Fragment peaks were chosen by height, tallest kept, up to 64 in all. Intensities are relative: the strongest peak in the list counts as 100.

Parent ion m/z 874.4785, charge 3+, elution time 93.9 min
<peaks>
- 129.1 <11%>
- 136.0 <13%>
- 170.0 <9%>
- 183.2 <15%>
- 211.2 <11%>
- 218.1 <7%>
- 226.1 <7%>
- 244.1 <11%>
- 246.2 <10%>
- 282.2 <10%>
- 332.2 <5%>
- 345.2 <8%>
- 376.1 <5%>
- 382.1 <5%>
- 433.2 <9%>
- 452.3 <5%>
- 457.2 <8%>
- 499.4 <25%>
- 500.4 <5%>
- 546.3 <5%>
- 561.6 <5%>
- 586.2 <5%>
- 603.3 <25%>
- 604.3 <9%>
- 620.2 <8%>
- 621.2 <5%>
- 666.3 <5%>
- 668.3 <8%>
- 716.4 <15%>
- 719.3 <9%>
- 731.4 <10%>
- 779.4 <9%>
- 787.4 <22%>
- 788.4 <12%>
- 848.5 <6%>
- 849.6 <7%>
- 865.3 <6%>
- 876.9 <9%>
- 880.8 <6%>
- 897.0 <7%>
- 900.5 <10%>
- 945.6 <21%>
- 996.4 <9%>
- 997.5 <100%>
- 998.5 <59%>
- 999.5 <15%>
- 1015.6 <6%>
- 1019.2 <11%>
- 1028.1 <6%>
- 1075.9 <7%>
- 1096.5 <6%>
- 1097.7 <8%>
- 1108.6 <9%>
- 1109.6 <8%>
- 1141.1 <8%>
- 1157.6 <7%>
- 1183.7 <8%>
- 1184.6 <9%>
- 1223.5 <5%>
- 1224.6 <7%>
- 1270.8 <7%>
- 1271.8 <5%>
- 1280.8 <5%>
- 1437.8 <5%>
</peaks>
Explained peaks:
mz,ion
332.2,y3
433.2,y4
546.3,y5
603.3,y6
716.4,y7
787.4,y8
900.5,y9
997.5,y10
499.4,y10++
1096.5,y11
1183.7,y12
1270.8,y13
457.2,b5
620.2,b6
719.3,b7
848.5,b8
1108.6,b10
1223.5,b11
129.1,y1-H2O
586.2,y6-NH3
136.0,Imm-Y
604.3,y6 13C
788.4,y8 13C
998.5,y10 13C
1271.8,y13 13C
Sequences that fit:
1. SKGIAYVEFLDQSSVPLAIGLTGQK (almost certain, 99%)
Mods: none
Calculated mass: 2620.4112 Da
Backbone bonds with an ion: 17 of 24
Measured neutral mass: 2620.414 Da
Stretches of unproven order: S1-A5, F9-L10, G23-K25

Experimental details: Material from Xenopus laevis was analysed. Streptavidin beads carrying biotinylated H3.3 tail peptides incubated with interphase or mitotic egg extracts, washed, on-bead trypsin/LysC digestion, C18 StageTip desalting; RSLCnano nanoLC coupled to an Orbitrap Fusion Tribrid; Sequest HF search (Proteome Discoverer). Conditions of this sample: material: egg extract; extract: biotinylated H3.3 N-terminal tail peptide pull-down, streptavidin beads. Enzyme: trypsin. Tandem mass spectra were obtained by HCD. Fragments were measured at unit resolution, so match them within 0.5 m/z.